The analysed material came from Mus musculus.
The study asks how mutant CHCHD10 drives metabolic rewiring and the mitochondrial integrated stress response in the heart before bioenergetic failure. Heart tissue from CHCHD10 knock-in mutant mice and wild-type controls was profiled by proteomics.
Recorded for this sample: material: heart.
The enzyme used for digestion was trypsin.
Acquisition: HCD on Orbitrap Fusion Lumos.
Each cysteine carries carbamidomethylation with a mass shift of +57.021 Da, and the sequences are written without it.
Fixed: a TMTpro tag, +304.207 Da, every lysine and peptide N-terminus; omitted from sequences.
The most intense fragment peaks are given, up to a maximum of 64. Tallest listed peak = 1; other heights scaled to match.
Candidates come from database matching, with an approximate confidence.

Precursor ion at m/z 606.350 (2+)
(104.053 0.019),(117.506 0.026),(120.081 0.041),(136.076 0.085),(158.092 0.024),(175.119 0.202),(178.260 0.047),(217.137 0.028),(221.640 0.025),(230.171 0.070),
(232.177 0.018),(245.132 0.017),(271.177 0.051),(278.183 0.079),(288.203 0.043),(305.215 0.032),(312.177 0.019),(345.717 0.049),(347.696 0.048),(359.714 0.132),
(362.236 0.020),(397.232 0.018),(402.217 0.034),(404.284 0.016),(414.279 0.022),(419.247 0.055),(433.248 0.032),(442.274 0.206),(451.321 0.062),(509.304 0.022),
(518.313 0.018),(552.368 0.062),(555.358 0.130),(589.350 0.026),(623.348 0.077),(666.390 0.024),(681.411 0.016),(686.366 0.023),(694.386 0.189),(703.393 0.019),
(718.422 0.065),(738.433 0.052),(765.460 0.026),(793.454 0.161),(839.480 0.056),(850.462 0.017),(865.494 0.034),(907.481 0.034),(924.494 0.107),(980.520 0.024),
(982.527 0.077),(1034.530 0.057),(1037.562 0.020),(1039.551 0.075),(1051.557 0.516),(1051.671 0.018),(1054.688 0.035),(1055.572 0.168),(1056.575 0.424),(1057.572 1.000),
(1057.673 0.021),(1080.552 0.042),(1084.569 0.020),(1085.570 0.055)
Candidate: GFNAVMIR
Estimated probability: 99%
Mods: only the fixed ones | Molecular formula: C48[13C]7H91N13[15N]2O13S | Monoisotopic mass: 1210.6817 Da | Explained intensity: 24% | Backbone bonds with an ion: 7 of 7 | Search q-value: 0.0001 | Precursor neutral mass: 1210.685 Da | Order not shown by the fragments: none
Marked peaks: 104.053: M immonium | 120.081: F immonium | 158.092: y1-NH3 | 175.119: y1 | 271.177: y2-NH3 | 288.203: y2 | 305.215: tag ion | 362.236: b1 | 402.217: y3-NH3 | 419.247: y3 | 509.304: b2 | 518.313: y4 | 589.350: y5 | 623.348: b3 | 666.390: a4 | 686.366: y6-NH3 | 694.386: b4 | 703.393: y6 | 765.460: a5 | 793.454: b5 | 850.462: y7 | 924.494: b6
Another precursor seems to contribute: HIYFITGETK (3+), giving 451.321: y1 | 552.368: y2 | 555.358: b2 | 681.411: y3 | 718.422: b3 | 738.433: y4 | 839.480: y5 | 865.494: b4